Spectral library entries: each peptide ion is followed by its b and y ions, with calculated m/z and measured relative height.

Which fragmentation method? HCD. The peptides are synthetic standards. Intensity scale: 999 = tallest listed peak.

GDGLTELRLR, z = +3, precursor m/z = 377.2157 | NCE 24
mz=173.056 intensity=99 ion=b2;
mz=175.119 intensity=27 ion=y1;
mz=222.656 intensity=3 ion=y3²⁺;
mz=230.077 intensity=24 ion=b3;
mz=279.198 intensity=119 ion=y4²⁺;
mz=288.203 intensity=7 ion=y2;
mz=343.161 intensity=2 ion=b4;
mz=343.719 intensity=44 ion=y5²⁺;
mz=394.243 intensity=840 ion=y6²⁺;
mz=444.304 intensity=2 ion=y3;
mz=450.785 intensity=117 ion=y7²⁺;
mz=478.264 intensity=1 ion=b9²⁺;
mz=479.296 intensity=999 ion=y8²⁺;
mz=536.809 intensity=22 ion=y9²⁺;
mz=557.388 intensity=5 ion=y4;
mz=686.431 intensity=2 ion=y5;
mz=787.478 intensity=4 ion=y6

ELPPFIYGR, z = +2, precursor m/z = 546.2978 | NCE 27
mz=175.119 intensity=1 ion=y1;
mz=232.140 intensity=8 ion=y2;
mz=243.134 intensity=31 ion=b2;
mz=328.182 intensity=3 ion=y5²⁺;
mz=340.187 intensity=3 ion=b3;
mz=376.708 intensity=63 ion=y6²⁺;
mz=395.204 intensity=25 ion=y3;
mz=425.235 intensity=999 ion=y7²⁺;
mz=481.777 intensity=1 ion=y8²⁺;
mz=508.288 intensity=16 ion=y4;
mz=655.356 intensity=19 ion=y5;
mz=752.409 intensity=107 ion=y6;
mz=849.462 intensity=120 ion=y7

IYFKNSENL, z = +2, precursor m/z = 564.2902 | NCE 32
mz=132.102 intensity=240 ion=y1;
mz=246.145 intensity=215 ion=y2;
mz=277.155 intensity=460 ion=b2;
mz=424.223 intensity=72 ion=b3;
mz=552.318 intensity=42 ion=b4;
mz=576.262 intensity=62 ion=y5;
mz=666.361 intensity=85 ion=b5;
mz=704.357 intensity=308 ion=y6;
mz=753.393 intensity=46 ion=b6;
mz=851.426 intensity=999 ion=y7;
mz=882.436 intensity=229 ion=b7;
mz=996.479 intensity=123 ion=b8;
mz=1014.489 intensity=438 ion=y8

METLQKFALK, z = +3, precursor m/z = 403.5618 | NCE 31
mz=147.113 intensity=999 ion=y1;
mz=260.197 intensity=472 ion=y2;
mz=261.090 intensity=343 ion=b2;
mz=303.702 intensity=79 ion=y5²⁺;
mz=331.234 intensity=395 ion=y3;
mz=362.138 intensity=171 ion=b3;
mz=367.732 intensity=97 ion=y6²⁺;
mz=424.274 intensity=297 ion=y7²⁺;
mz=474.797 intensity=491 ion=y8²⁺;
mz=478.302 intensity=742 ion=y4;
mz=539.319 intensity=371 ion=y9²⁺;
mz=606.397 intensity=710 ion=y5;
mz=734.456 intensity=666 ion=y6;
mz=847.540 intensity=312 ion=y7

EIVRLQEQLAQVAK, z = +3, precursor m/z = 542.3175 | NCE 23
mz=147.113 intensity=91 ion=y1;
mz=218.150 intensity=116 ion=y2;
mz=223.142 intensity=5 ion=y4²⁺;
mz=243.134 intensity=120 ion=b2;
mz=258.661 intensity=46 ion=y5²⁺;
mz=315.203 intensity=115 ion=y6²⁺;
mz=317.218 intensity=86 ion=y3;
mz=342.202 intensity=9 ion=b3;
mz=370.227 intensity=96 ion=b6²⁺;
mz=379.232 intensity=100 ion=y7²⁺;
mz=434.748 intensity=95 ion=b7²⁺;
mz=443.753 intensity=83 ion=y8²⁺;
mz=445.277 intensity=195 ion=y4;
mz=498.303 intensity=19 ion=b4;
mz=498.777 intensity=135 ion=b8²⁺;
mz=507.783 intensity=56 ion=y9²⁺;
mz=516.314 intensity=999 ion=y5;
mz=555.319 intensity=65 ion=b9²⁺;
mz=564.325 intensity=52 ion=y10²⁺;
mz=590.838 intensity=15 ion=b10²⁺;
mz=629.398 intensity=772 ion=y6;
mz=642.375 intensity=345 ion=y11²⁺;
mz=654.867 intensity=14 ion=b11²⁺;
mz=691.909 intensity=850 ion=y12²⁺;
mz=704.401 intensity=5 ion=b12²⁺;
mz=739.446 intensity=36 ion=b6;
mz=748.451 intensity=25 ion=y13²⁺;
mz=757.457 intensity=283 ion=y7;
mz=868.489 intensity=62 ion=b7;
mz=886.499 intensity=259 ion=y8;
mz=996.547 intensity=38 ion=b8;
mz=1014.558 intensity=18 ion=y9

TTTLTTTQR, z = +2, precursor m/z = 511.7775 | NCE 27
mz=203.103 intensity=394 ion=b2;
mz=303.178 intensity=31 ion=y2;
mz=304.150 intensity=81 ion=b3;
mz=360.206 intensity=14 ion=y6²⁺;
mz=404.225 intensity=114 ion=y3;
mz=410.730 intensity=66 ion=y7²⁺;
mz=417.234 intensity=37 ion=b4;
mz=461.254 intensity=16 ion=y8²⁺;
mz=505.273 intensity=310 ion=y4;
mz=518.282 intensity=21 ion=b5;
mz=606.321 intensity=999 ion=y5;
mz=719.405 intensity=449 ion=y6;
mz=820.452 intensity=932 ion=y7;
mz=921.500 intensity=23 ion=y8

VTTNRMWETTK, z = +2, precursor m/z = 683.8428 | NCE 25
mz=147.113 intensity=612 ion=y1;
mz=201.123 intensity=199 ion=b2;
mz=248.160 intensity=594 ion=y2;
mz=349.208 intensity=851 ion=y3;
mz=478.251 intensity=249 ion=y4;
mz=509.742 intensity=115 ion=b8²⁺;
mz=560.266 intensity=88 ion=b9²⁺;
mz=572.315 intensity=101 ion=b5;
mz=583.785 intensity=320 ion=y9²⁺;
mz=610.790 intensity=46 ion=b10²⁺;
mz=634.309 intensity=542 ion=y10²⁺;
mz=664.330 intensity=159 ion=y5;
mz=703.356 intensity=196 ion=b6;
mz=795.371 intensity=88 ion=y6;
mz=889.435 intensity=406 ion=b7;
mz=951.472 intensity=55 ion=y7;
mz=1018.477 intensity=999 ion=b8;
mz=1065.515 intensity=75 ion=y8;
mz=1119.525 intensity=617 ion=b9;
mz=1166.562 intensity=213 ion=y9;
mz=1220.573 intensity=537 ion=b10

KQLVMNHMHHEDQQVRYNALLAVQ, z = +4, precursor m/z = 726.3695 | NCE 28
mz=147.076 intensity=999 ion=y1;
mz=246.145 intensity=254 ion=y2;
mz=257.161 intensity=16 ion=b2;
mz=317.182 intensity=20 ion=y3;
mz=370.245 intensity=27 ion=b3;
mz=469.313 intensity=23 ion=b4;
mz=693.332 intensity=42 ion=b11²⁺;
mz=750.845 intensity=40 ion=b12²⁺;
mz=763.697 intensity=67 ion=b18³⁺;
mz=787.376 intensity=601 ion=b19³⁺;
mz=825.071 intensity=710 ion=b20³⁺;
mz=851.456 intensity=25 ion=b7;
mz=862.765 intensity=521 ion=b21³⁺;
mz=886.444 intensity=474 ion=b22³⁺;
mz=919.467 intensity=32 ion=b23³⁺;
mz=1145.042 intensity=27 ion=b18²⁺;
mz=1180.560 intensity=70 ion=b19²⁺;
mz=1237.102 intensity=108 ion=b20²⁺;
mz=1329.163 intensity=110 ion=b22²⁺

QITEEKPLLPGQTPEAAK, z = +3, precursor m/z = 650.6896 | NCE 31
mz=147.113 intensity=110 ion=y1;
mz=218.150 intensity=53 ion=y2;
mz=242.150 intensity=110 ion=b2;
mz=258.145 intensity=70 ion=y5²⁺;
mz=289.187 intensity=59 ion=y3;
mz=343.198 intensity=20 ion=b3;
mz=418.230 intensity=13 ion=y4;
mz=449.735 intensity=999 ion=y9²⁺;
mz=472.240 intensity=14 ion=b4;
mz=506.277 intensity=64 ion=y10²⁺;
mz=515.282 intensity=288 ion=y5;
mz=611.346 intensity=13 ion=y12²⁺;
mz=616.330 intensity=129 ion=y6;
mz=675.393 intensity=48 ion=y13²⁺;
mz=744.389 intensity=66 ion=y7;
mz=801.410 intensity=286 ion=y8;
mz=804.436 intensity=40 ion=y15²⁺;
mz=826.430 intensity=17 ion=b7;
mz=854.959 intensity=184 ion=y16²⁺;
mz=898.463 intensity=914 ion=y9;
mz=939.515 intensity=22 ion=b8;
mz=1011.547 intensity=43 ion=y10;
mz=1052.599 intensity=49 ion=b9;
mz=1221.684 intensity=102 ion=y12